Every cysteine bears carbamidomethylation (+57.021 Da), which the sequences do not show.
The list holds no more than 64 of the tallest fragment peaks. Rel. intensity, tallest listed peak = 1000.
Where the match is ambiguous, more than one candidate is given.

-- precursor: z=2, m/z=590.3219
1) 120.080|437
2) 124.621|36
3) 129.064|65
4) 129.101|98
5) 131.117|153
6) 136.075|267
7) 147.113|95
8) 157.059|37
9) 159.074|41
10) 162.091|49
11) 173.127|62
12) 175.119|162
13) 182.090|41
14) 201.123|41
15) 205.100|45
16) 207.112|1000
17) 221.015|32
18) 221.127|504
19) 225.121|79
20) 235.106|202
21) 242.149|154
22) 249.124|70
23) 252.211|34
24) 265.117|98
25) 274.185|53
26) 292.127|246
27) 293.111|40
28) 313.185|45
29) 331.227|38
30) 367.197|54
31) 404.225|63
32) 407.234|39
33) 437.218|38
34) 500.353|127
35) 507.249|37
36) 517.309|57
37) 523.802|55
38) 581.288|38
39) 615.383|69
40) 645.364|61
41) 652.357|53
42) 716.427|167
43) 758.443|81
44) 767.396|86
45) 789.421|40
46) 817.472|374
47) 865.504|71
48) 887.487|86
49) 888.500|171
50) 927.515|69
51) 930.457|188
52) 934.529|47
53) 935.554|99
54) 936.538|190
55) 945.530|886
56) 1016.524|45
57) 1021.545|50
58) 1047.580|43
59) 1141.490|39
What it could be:
* SFGATTDLLVR (near certain, 99%)
Calculated mass: 1178.6295 Da
Mass error: -0.2 ppm
Backbone bonds with an ion: 8 of 10
Fragment assignments:
207.112  a2
945.530  y9
120.080  F immonium
817.472  y7
292.127  b3
235.106  b2
716.427  y6
175.119  y1
500.353  y4
615.383  y5
927.515  y9-H2O
129.064  int(GA)
274.185  y2

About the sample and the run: Digested with trypsin. The fragmentation method was HCD, and the measurements were made on Orbitrap Exploris 480.